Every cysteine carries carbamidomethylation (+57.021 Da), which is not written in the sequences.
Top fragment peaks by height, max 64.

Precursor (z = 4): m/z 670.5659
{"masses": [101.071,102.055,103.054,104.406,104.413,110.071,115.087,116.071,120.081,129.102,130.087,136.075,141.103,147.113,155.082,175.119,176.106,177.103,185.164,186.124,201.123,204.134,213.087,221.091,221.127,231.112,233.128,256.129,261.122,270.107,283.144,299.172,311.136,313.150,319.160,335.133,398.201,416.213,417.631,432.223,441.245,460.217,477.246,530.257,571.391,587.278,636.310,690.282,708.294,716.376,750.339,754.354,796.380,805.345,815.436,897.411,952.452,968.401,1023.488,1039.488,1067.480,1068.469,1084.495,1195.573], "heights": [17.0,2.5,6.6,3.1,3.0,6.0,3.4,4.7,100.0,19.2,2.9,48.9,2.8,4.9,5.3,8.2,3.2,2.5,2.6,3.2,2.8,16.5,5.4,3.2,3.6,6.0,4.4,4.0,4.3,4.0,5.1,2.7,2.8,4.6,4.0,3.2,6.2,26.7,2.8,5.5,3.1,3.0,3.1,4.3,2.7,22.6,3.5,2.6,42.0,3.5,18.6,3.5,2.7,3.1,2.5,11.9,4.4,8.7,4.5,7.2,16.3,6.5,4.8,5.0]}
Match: YREGSDPYVKPGTGFQFYGNPDGK
Estimated probability: 99%
Modified residues: none
Chemical formula: C122H171N31O38
Precursor mass error: -2.1 ppm
Intensity explained: 79%
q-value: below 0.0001
Observed mass: 2678.234 Da
Stretches of unproven order: Y1-D6, P11-G14, F15-Q16
Ion assignments:
immonium Q	101.071
immonium E	102.055
immonium F	120.081
y_1-H2O	129.102
y_1-NH3	130.087
immonium Y	136.075
y_1	147.113
PG internal	155.082
y_2-H2O	186.124
y_2	204.134
DP internal	213.087
YG internal	221.091
PY-CO internal	233.128
PGT internal	256.129
PY internal	261.122
PDG internal	270.107
PGTG internal	313.150
y_3	319.160
YGN internal	335.133
y_4-H2O	398.201
y_4	416.213
PGTGF internal	460.217
y_5	530.257
y_6	587.278
b_6-H2O	690.282
b_6	708.294
y_7	750.339
b_14++	754.354
b_7	805.345
y_8	897.411
b_8	968.401
a_9	1039.488
b_9	1067.480
b_10	1195.573

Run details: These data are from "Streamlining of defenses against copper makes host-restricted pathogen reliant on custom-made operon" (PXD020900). Organism: Bordetella bronchiseptica. Sample details: material: cells; medium: Stainer-Scholte medium. Digestion protease: trypsin. The spectra were recorded on Q Exactive.